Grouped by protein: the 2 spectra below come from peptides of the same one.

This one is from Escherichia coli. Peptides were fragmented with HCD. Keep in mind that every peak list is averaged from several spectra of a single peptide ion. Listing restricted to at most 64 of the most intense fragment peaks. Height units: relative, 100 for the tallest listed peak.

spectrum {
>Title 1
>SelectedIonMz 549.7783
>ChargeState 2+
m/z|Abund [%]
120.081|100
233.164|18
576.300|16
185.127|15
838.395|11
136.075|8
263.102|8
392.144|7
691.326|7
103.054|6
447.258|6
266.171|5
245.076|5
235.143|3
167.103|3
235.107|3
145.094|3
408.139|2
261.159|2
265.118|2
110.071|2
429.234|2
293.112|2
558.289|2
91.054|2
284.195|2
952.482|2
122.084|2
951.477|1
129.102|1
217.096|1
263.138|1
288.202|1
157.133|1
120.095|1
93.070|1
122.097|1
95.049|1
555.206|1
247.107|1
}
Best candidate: FLFDEYVR(+10), 99%
Assignments: 120.081 = Imm-F, 136.075 = Imm-Y, 185.127 = y1, 233.164 = a2, 235.107 = int. FD-CO, 235.143 = int. YV-CO, 245.076 = int. DE, 261.159 = b2, 263.102 = int. FD, 263.138 = int. YV, 265.118 = int. EY-CO, 284.195 = y2, 293.112 = int. EY, 392.144 = int. FDE, 408.139 = int. DEY, 447.258 = y3, 555.206 = int. FDEY, 558.289 = y4-H2O, 576.300 = y4, 691.326 = y5, 838.395 = y6, 951.477 = y7

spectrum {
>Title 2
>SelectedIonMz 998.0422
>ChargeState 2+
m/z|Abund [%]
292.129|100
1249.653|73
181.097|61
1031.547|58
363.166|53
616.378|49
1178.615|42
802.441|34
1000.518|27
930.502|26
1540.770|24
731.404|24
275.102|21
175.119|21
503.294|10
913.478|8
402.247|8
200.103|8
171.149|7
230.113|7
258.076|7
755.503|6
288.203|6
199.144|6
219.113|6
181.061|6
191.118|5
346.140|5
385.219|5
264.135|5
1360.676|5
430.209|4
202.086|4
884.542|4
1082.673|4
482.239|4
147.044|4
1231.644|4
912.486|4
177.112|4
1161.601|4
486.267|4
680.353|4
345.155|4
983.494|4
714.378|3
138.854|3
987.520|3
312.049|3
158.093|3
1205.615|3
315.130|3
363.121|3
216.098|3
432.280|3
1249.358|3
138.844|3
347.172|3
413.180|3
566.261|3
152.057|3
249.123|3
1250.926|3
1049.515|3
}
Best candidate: LKGRYQAFTQADLTNLR, 99%
Assignments: 158.093 = y1-NH3, 175.119 = y1, 191.118 = int. AF-CO, 200.103 = int. QA, 216.098 = int. TN, 219.113 = int. AF, 230.113 = int. TQ, 249.123 = int. FT, 264.135 = int. YQ-CO, 288.203 = y2, 292.129 = int. YQ, 315.130 = int. QAD, 347.172 = int. QAF, 363.166 = int. YQA, 385.219 = y3-NH3, 402.247 = y3, 486.267 = y4-NH3, 503.294 = y4, 616.378 = y5, 680.353 = y12-H2O(2+), 714.378 = y6-NH3, 731.404 = y6, 802.441 = y7, 912.486 = y8-H2O, 913.478 = y8-NH3, 930.502 = y8, 1031.547 = y9, 1178.615 = y10, 1231.644 = y11-H2O, 1249.653 = y11, 1360.676 = y12-NH3, 1540.770 = y13

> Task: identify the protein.
ADP-L-glycero-D-manno-heptose-6-epimerase (hldD, P67910).

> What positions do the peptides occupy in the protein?
FLFDEYVR (145-152), LKGRYQAFTQADLTNLR (268-284).

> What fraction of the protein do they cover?
25 of the 310 residues, or 8%.